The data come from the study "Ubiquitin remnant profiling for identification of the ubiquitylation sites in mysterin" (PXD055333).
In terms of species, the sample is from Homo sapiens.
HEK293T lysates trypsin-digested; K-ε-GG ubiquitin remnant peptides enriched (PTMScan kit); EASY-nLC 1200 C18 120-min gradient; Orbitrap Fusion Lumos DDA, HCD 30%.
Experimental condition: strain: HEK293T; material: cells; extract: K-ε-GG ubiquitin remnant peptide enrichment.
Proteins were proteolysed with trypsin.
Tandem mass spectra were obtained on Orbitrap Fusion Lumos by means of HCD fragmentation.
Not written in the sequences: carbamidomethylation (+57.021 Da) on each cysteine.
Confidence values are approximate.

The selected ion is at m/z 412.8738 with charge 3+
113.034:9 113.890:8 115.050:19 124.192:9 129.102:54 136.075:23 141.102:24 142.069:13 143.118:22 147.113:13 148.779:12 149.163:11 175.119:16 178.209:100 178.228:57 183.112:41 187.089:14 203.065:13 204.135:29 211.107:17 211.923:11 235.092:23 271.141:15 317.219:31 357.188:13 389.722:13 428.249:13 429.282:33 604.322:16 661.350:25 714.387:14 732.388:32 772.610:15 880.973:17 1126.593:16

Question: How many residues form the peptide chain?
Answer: 11 residues in total.

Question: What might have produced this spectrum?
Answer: MMK(gg)AGGTEIGK, almost certain, 99%

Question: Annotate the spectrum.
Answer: 129.102 [y1-H2O], 147.113 [y1], 204.135 [y2], 235.092 [a2], 317.219 [y3], 428.249 [y4-H2O], 661.350 [y7], 732.388 [y8]